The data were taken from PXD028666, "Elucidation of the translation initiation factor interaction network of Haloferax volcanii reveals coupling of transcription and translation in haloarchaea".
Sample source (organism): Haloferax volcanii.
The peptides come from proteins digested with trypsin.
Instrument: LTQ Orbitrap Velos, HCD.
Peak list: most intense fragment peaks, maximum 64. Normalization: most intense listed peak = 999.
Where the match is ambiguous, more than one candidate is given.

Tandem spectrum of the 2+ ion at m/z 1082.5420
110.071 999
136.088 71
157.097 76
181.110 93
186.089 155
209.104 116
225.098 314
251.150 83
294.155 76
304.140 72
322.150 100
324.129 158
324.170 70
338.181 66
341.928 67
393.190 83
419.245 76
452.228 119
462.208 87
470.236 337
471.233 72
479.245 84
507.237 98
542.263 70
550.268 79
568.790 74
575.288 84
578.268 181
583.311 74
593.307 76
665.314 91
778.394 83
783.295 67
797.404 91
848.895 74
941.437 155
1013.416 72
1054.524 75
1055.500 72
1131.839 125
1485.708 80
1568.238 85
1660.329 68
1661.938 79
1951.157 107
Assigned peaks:
110.071 imm. H
470.236 y4
225.098 int SH
578.268 b6
186.089 b2
941.437 b9
452.228 y4-H2O
209.104 int HA
322.150 int PSH
507.237 b5
181.110 int HA-CO
797.404 y7
393.190 int PSHA
778.394 b8
251.150 int LH
593.307 int PSHASL
583.311 y5
1055.500 b10
304.140 int PSH-H2O
324.170 int HSV
338.181 int LHS
Peptide call: ANPSHASLYNALQDVLHSVQ (highly likely)
Calculated mass: 2163.0709 Da; Matched intensity: 63%; Bond coverage: 9 of 19